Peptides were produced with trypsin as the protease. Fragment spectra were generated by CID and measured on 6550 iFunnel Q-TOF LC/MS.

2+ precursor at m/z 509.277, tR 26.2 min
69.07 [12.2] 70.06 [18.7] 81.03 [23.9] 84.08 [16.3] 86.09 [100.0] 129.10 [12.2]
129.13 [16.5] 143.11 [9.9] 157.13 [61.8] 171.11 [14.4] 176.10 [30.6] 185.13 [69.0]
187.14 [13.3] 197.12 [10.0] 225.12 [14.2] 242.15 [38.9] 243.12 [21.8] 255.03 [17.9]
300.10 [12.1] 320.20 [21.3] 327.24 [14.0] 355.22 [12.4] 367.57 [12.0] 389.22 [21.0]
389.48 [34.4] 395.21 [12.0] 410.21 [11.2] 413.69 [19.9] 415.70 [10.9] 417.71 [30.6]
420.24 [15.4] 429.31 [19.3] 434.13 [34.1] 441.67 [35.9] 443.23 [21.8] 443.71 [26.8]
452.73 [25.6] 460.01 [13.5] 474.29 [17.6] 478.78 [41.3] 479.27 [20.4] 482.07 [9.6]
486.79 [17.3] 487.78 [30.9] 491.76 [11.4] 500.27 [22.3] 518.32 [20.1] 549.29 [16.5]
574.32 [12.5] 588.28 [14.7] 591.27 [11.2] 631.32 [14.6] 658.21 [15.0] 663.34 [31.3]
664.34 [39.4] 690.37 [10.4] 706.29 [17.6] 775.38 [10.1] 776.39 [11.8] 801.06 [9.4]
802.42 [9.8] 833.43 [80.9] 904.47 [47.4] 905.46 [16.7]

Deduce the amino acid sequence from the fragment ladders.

The uncharged mass of the precursor at m/z 509.277 (2+) is 1016.539 Da.

Here is the y series, read from the C-terminus and starting from water plus a proton (19.018):
y(n) 420.24: +401.22 = an unread stretch
y(n) 549.29: +129.05 = E
y(n) 663.34: +114.05 = N
y(n) 833.43: +170.09 = possibly A + V, or G + L/I (order not shown)
y(n) 904.47: +71.04 = A
Spacing between the final y ion and MH+: 113.08 = L/I

Beginning at a proton (1.007), read the b ions from the N-terminus:
b2 185.13: +184.12 = possibly A + L/I (order not shown)
b3 242.15: +57.02 = G

Given the precursor mass, the b ion at 242.15 and the y ion at 663.34 break bonds that are 113.06 apart: L/I

From these steps alone: LAGLNE<401.22>. Each L may be isoleucine.

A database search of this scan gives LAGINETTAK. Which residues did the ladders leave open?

Gap 401.22 -> TTAK (401.227)
The peptide's calculated mass is 1016.550 Da.

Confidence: high, 90%
Matched peaks: Imm-L/I 86.09; y(1)-H2O 129.10; a(2) 157.13; b(2) 185.13; b(3) 242.15; y(4) 420.24; prec-H2O^2 500.27; y(5) 549.29; y(6) 663.34; y(8) 833.43; y(9) 904.47